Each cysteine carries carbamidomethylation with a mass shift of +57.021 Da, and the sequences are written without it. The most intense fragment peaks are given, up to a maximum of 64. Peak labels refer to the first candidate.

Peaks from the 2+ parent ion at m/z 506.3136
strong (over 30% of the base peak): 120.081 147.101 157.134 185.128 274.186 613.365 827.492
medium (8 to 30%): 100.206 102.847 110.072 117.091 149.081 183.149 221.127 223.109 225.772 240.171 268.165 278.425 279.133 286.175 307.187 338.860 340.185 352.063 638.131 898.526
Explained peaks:
a2 157.134
b2 185.128
b3-18 268.165
y2 274.186
b3 286.175
y5^2 307.187
int(PLE) 340.185
y5 613.365
y7 827.492
y8 898.526
Potential peptides:
1) IATLPLEVR (prob. 99%)
Molecular formula: C46H82N12O13 | Calculated mass: 1010.6124 Da | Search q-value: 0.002 | Precursor neutral mass: 1010.613 Da

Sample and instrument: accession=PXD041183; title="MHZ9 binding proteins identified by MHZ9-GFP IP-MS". Species: Oryza sativa. Experimental condition: material: etiolated seedlings; treatment: ethylene; dose: 10 μL/L; time: 8 h ethylene, 2-day-old seedlings; extract: GFP-Trap immunoprecipitation. Digested with trypsin. What were the spectra measured on? Q Exactive.